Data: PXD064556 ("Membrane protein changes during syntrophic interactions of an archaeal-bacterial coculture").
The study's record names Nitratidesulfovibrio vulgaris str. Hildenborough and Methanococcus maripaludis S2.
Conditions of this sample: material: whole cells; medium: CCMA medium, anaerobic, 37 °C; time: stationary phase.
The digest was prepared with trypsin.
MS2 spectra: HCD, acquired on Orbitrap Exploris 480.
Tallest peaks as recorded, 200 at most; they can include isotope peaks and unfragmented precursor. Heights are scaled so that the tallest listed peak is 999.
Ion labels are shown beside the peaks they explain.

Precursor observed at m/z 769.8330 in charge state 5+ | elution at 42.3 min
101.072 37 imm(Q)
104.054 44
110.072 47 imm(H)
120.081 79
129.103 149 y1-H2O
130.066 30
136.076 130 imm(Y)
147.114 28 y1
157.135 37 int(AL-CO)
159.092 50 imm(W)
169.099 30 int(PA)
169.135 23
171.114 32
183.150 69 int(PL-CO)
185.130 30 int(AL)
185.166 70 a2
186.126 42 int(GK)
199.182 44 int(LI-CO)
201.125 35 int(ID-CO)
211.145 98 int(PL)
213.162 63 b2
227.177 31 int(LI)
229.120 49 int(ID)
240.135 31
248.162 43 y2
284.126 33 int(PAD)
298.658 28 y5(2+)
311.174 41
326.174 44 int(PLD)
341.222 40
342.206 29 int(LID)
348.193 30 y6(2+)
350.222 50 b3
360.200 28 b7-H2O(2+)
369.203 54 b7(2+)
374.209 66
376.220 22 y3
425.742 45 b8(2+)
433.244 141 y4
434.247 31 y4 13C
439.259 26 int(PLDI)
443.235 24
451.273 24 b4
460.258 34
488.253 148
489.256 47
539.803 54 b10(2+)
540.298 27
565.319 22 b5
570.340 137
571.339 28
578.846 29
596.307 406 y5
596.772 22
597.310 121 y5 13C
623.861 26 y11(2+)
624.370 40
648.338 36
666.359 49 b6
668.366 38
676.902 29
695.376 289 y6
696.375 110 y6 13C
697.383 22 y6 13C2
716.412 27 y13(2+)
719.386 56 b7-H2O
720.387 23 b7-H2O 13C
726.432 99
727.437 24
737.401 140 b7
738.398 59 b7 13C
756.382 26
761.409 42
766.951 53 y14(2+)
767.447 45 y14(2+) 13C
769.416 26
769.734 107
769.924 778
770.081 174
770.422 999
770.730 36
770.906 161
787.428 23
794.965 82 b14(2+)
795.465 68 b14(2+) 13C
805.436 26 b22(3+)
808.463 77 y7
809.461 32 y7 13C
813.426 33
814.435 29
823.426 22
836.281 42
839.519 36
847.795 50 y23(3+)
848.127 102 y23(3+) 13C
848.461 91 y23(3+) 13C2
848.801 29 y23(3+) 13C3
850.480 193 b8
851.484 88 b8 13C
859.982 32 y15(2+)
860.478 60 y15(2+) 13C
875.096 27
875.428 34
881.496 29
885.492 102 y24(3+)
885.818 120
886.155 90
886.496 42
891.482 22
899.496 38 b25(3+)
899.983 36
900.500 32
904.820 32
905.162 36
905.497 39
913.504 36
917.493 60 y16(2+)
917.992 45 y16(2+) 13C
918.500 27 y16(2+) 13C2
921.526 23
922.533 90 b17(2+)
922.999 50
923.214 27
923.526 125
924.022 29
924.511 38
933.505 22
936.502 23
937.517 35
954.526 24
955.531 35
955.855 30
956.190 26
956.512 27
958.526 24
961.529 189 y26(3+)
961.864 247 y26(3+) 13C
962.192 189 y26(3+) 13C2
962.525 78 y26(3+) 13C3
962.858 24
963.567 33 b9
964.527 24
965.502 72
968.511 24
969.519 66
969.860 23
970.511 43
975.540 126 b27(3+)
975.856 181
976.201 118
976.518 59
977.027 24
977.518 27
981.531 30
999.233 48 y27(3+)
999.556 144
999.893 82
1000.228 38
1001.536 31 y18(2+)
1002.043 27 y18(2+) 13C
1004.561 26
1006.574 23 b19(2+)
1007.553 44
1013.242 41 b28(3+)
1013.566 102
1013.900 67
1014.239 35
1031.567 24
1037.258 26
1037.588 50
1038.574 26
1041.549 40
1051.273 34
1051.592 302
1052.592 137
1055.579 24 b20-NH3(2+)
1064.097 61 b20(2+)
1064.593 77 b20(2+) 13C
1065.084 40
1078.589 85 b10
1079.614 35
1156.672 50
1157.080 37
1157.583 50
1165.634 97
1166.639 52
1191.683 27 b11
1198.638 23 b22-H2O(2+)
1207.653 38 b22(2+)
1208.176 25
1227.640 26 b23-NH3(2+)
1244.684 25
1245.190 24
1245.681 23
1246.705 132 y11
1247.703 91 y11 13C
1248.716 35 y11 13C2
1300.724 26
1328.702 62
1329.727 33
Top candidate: VIHTNTALIDLLQRPGTPADWTGKPLDILVYGQTK
Match confidence: 0.99
Runners-up: none found
Modifications: none
Elemental formula: C175H282N46O51
Monoisotopic mass: 3844.0887 Da
Mass error: +10.4 ppm
Share of listed intensity explained: 46%
Bond coverage: 27 of 34
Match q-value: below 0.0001
Species: Nitratidesulfovibrio vulgaris